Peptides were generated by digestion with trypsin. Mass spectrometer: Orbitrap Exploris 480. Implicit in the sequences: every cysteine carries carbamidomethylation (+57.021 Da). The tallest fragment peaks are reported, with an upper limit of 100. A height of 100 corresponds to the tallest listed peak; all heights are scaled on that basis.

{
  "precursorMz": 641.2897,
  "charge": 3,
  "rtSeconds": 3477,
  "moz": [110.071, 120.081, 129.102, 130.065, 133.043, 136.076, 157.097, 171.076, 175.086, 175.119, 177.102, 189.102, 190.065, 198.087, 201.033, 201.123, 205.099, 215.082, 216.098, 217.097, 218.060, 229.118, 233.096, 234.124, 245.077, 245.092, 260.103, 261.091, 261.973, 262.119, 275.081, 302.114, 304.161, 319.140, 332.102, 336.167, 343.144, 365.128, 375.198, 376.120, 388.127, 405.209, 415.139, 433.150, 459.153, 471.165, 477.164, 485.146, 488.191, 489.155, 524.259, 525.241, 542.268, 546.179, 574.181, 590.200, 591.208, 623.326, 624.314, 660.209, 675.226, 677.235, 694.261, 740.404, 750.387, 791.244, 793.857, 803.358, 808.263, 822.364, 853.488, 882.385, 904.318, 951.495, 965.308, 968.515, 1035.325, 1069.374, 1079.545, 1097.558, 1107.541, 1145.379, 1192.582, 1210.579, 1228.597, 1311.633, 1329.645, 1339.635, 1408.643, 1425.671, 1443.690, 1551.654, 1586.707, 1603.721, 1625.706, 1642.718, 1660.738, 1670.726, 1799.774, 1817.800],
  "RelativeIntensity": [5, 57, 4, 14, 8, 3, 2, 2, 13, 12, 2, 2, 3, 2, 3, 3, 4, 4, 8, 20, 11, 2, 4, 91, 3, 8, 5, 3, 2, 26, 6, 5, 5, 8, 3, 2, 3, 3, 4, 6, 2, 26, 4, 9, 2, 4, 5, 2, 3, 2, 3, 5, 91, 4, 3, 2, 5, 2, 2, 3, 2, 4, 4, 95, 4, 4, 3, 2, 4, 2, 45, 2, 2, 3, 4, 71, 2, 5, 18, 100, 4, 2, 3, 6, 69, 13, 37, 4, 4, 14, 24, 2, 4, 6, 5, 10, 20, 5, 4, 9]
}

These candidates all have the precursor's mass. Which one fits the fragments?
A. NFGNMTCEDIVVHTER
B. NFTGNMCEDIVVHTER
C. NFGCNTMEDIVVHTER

C
Count the b and y ions that match: 13 for A, 11 for B and 17 for C.

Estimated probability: 99%
Peak identities: 110.071 is imm. H, 120.081 is imm. F, 133.043 is imm. C(cam), 175.119 is y1, 177.102 is int FG-CO, 190.065 is int GC-CO, 198.087 is int NT-H2O, 201.123 is int DI-CO, 205.099 is int FG, 216.098 is int NT, 218.060 is int GC, 229.118 is int DI, 233.096 is int TM, 234.124 is a2, 245.077 is int ED, 245.092 is b2-NH3, 261.091 is int ME, 262.119 is b2, 275.081 is int CN, 302.114 is b3-NH3, 304.161 is y2, 319.140 is b3, 332.102 is int GCN, 365.128 is int FGC, 376.120 is int MED, 405.209 is y3, 433.150 is int GCNT, 477.164 is int TMED, 524.259 is y4-H2O, 525.241 is y4-NH3, 542.268 is y4, 623.326 is y5-H2O, 624.314 is y5-NH3, 677.235 is b6-NH3, 694.261 is b6, 740.404 is y6, 793.857 is y13-NH3++, 822.364 is y14-NH3++, 853.488 is y7, 951.495 is y8-NH3, 968.515 is y8, 1069.374 is b9, 1079.545 is y9-H2O, 1097.558 is y9, 1210.579 is y10-H2O, 1228.597 is y10, 1311.633 is y11-H2O, 1329.645 is y11, 1425.671 is y12-H2O, 1443.690 is y12, 1603.721 is y13, 1642.718 is y14-H2O, 1660.738 is y14